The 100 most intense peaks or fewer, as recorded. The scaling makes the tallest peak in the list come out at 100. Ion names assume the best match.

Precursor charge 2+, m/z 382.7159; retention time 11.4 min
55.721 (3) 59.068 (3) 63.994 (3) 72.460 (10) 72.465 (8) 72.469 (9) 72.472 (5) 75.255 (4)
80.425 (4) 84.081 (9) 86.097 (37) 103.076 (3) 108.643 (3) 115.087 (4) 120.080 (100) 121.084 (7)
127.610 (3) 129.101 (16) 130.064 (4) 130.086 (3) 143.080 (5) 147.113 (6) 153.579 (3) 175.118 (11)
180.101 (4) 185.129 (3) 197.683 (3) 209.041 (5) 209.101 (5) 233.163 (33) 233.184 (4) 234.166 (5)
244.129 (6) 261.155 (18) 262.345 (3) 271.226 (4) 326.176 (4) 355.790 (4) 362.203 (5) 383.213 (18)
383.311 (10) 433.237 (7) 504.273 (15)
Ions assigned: 147.113 = y1 +K, 362.203 = y3 +TN, 433.237 = y4 +A, 261.155 = b2 +FL, 504.273 = b5 +AAT, 129.101 = y1-H2O, 130.086 = y1-NH3, 244.129 = y2-NH3, 233.163 = a2, 115.087 = internal-AA-CO, 143.080 = internal-AA, 185.129 = internal-LA, 84.081 = imm(K-NH3), 86.097 = imm(L/I), 120.080 = imm(F), 121.084 = imm(F) M+1, 234.166 = a2 M+1
Candidate sequences:
#1 FLAATNK, 0.98
Elemental formula: C35H57N9O10; Intensity explained: 66%; Bond coverage: 5 of 6; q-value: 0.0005; Species: Nitrospira moscoviensis

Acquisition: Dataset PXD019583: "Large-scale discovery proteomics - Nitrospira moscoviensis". The sample analysed here came from Nitrospira moscoviensis. The proteins were cleaved with trypsin. Instrument: Q Exactive.